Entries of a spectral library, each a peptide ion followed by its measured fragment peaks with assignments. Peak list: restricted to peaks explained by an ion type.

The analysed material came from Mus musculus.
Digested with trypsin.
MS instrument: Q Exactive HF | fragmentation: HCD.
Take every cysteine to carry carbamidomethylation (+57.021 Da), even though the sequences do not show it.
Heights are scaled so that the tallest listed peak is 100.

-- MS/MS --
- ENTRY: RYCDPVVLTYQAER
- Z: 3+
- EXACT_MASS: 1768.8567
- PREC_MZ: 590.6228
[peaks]
136.075 <56> Y immonium
158.092 <13> y1-NH3
175.118 <59> y1
375.198 <17> y3
503.254 <30> y4
595.227 <100> b4
692.277 <38> b5
763.349 <27> a6
767.363 <75> y6
791.345 <69> b6
862.419 <23> a7
880.443 <45> y7
890.414 <40> b7
979.514 <31> y8
Reliability: near certain

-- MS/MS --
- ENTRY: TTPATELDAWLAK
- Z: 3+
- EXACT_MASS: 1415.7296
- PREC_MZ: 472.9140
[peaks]
129.102 <56> y1-H2O
130.086 <100> y1-NH3
147.112 <57> y1
159.091 <87> W immonium
175.107 <31> a2
200.139 <10> y2-H2O
201.121 <10> y2-NH3
203.101 <24> b2
218.149 <48> y2
252.133 <54> internal TPA-H2O
270.143 <28> internal TPA
331.233 <29> y3
399.183 <10> internal PATE
486.230 <5> internal LDAW
517.310 <22> y4
588.346 <24> y5
627.296 <7> internal PATELD
703.372 <33> y6
816.458 <8> y7
Reliability: near certain

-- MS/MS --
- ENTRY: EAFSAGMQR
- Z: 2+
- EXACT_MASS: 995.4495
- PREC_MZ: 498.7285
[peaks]
120.081 <100> F immonium
158.092 <11> y1-NH3
173.091 <21> a2
175.118 <58> y1
183.076 <12> b2-H2O
201.086 <16> b2
286.148 <8> y2-NH3
303.177 <10> y2
491.237 <33> y4
562.276 <27> y5
649.307 <42> y6
796.371 <18> y7
Reliability: near certain

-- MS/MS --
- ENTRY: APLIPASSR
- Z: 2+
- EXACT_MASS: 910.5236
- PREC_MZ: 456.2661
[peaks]
141.102 <18> a2
158.092 <4> y1-NH3
169.096 <36> b2
175.118 <15> y1
183.149 <13> internal PL-CO
211.143 <25> internal PL
245.124 <2> y2-NH3
254.185 <3> a3
256.127 <2> internal PAS
259.139 <4> y5²⁺
262.149 <2> y2
264.168 <5> b3-H2O
282.180 <31> b3
324.226 <5> internal PLI
332.154 <3> y3-NH3
349.181 <1> y3
367.268 <9> a4
395.262 <4> b4
420.215 <4> y4
499.261 <3> y5-H2O
500.244 <7> y5-NH3
517.271 <100> y5
630.354 <15> y6
743.438 <15> y7
Reliability: near certain